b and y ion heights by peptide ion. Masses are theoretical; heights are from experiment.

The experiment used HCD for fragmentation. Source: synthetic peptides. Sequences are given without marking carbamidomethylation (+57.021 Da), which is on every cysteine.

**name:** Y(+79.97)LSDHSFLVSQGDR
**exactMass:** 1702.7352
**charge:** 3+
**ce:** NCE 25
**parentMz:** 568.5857
 Product m/z     Relative          ion
    1142.492           10         b(9)
    1043.423           63         b(8)
     930.339           43         b(7)
     783.271            4         b(6)
     774.410            6         y(7)
     730.860            2      y(13)++
     674.318           16      y(12)++
     661.326           43         y(6)
     615.266            6      b(10)++
     571.750            2       b(9)++
     562.258          100         y(5)
     522.215            8       b(8)++
     475.226           20         y(4)
     357.121            2         b(2)
     347.167           21         y(3)
     331.167            8       y(6)++
     281.633            7       y(5)++
     238.117            2       y(4)++
     175.119            7         y(1)

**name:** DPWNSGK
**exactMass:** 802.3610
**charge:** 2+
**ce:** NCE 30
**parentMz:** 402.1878
 Product m/z     Relative          ion
     688.341           13         y(6)
     591.289          100         y(5)
     405.209           72         y(4)
     399.166            5         b(3)
     344.674           98       y(6)++
     296.148            1       y(5)++
     291.166           39         y(3)
     213.087           20         b(2)
     204.134           17         y(2)
     147.113           16         y(1)

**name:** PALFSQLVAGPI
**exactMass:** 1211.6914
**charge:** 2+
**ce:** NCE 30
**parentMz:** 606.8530
 Product m/z     Relative          ion
     984.551            8        b(10)
     927.530            4         b(9)
     856.493           10         b(8)
     757.424           20         b(7)
     644.340           15         b(6)
     569.366            3         y(6)
     516.282            3         b(5)
     456.282            5         y(5)
     429.250            9         b(4)
     357.213           13         y(4)
     286.176           34         y(3)
     282.181            6         b(3)
     229.155          100         y(2)
     169.097            4         b(2)
     132.102            5         y(1)

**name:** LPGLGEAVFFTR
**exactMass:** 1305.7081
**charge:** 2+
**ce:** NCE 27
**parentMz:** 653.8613
 Product m/z     Relative          ion
    1193.631            3        y(11)
    1096.579           14        y(10)
    1039.557            4         y(9)
     926.473           21         y(8)
     869.452            4         y(7)
     740.409            8         y(6)
     737.419            1         b(8)
     669.372            5         y(5)
     638.351            1         b(7)
     597.319          100      y(11)++
     570.303            7         y(4)
     567.314            3         b(6)
     438.271            1         b(5)
     423.235            3         y(3)
     381.250            7         b(4)
     268.166           12         b(3)
     211.144            5         b(2)
     175.119            1         y(1)

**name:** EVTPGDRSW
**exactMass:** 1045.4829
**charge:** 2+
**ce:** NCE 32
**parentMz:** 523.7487
 Product m/z     Relative          ion
     818.379           33         y(7)
     717.331          100         y(6)
     620.279           30         y(5)
     563.257            4         y(4)
     448.230            7         y(3)
     409.693            9       y(7)++
     359.169           73       y(6)++
     330.166            1         b(3)
     229.118           18         b(2)
     205.097            7         y(1)